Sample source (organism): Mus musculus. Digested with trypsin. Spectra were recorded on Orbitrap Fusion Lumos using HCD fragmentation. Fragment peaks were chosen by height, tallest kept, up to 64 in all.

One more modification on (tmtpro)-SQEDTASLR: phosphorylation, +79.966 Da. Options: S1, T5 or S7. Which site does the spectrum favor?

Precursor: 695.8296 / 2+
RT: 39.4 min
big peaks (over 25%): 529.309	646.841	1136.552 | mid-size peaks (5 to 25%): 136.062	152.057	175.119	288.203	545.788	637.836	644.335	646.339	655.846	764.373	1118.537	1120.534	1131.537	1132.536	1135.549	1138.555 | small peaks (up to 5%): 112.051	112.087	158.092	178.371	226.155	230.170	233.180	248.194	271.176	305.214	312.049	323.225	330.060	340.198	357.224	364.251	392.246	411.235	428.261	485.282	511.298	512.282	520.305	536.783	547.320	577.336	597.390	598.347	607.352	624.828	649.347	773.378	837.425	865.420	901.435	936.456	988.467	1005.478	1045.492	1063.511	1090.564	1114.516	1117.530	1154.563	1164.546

The modification must be on S7, not on T5, to fit b5+ at 865.420 and b6+ at 936.456. Looking at b1+ at 392.246, b4+ at 764.373 and b5+ at 865.420, the match is with S7, not with S1. It sits on S7: (tmtpro)-SQEDTAS(ph)LR.

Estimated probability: 99%
Labelled peaks: Imm-R-NH3 = 112.087, y1-NH3+ = 158.092, y1+ = 175.119, y2-NH3+ = 271.176, y2+ = 288.203, whole tag = 305.214, y3-H3PO4+ = 357.224, a1+ = 364.251, b1+ = 392.246, y4-H3PO4+ = 428.261, b2+ = 520.305, y5-H3PO4+ = 529.309, y6-H3PO4+ = 644.335, parent-H3PO4++ = 646.841, b3+ = 649.347, b4+ = 764.373, y7-H3PO4+ = 773.378, a5+ = 837.425, b5+ = 865.420, y8-H3PO4+ = 901.435, b6+ = 936.456, b7-H3PO4+ = 1005.478